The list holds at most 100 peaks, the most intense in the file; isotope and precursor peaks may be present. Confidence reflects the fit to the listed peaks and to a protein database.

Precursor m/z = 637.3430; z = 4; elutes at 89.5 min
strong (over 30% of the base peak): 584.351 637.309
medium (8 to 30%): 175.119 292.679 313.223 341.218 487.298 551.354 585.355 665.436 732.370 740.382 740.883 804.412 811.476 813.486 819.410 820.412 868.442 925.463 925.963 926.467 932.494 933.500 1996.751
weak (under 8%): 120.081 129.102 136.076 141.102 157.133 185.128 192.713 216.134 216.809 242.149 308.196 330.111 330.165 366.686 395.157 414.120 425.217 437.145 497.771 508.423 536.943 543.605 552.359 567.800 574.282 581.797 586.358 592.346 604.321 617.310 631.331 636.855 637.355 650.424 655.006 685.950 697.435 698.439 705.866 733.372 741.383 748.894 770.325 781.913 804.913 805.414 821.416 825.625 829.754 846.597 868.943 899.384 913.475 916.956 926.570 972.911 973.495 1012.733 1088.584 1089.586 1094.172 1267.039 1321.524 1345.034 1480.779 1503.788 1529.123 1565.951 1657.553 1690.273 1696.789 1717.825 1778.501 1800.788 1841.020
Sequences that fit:
1) SKDPATGASPLHVAFQQNLPQIAR [0.99]
Calculated monoisotopic mass: 2545.3401 Da
Precursor error: +1.1 ppm
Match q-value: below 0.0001
Protein's organism: Chlamydomonas reinhardtii
Residues whose order the peaks leave open: S1-K2, D3-H12, A14-F15, Q21-A23
Peak annotations:
120.08  Imm-F
175.12  y1
216.13  b2
292.68  y5(2+)
487.30  y4
581.80  b12(2+)
584.35  y5
585.36  y5 iso1
586.36  y5 iso2
617.31  b18(3+)
631.33  b13(2+)
655.01  b19(3+)
697.44  y6
740.38  b15(2+)
740.88  b15(2+) iso1
741.38  b15(2+) iso2
804.41  b16(2+)
804.91  b16(2+) iso1
805.41  b16(2+) iso2
811.48  y7
868.44  b17(2+)
868.94  b17(2+) iso1
916.96  b18-NH3(2+)
925.46  b18(2+)
925.96  b18(2+) iso1
926.47  b18(2+) iso2
973.50  b19-NH3(2+)

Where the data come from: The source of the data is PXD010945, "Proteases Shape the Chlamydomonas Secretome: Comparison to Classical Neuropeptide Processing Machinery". The sample was sourced from Chlamydomonas reinhardtii. The sample: material: soluble secretome of mating gametes; extract: SDS-PAGE gel slice, tryptic digest. The proteins were cleaved with trypsin. Acquisition instrument: Orbitrap Fusion.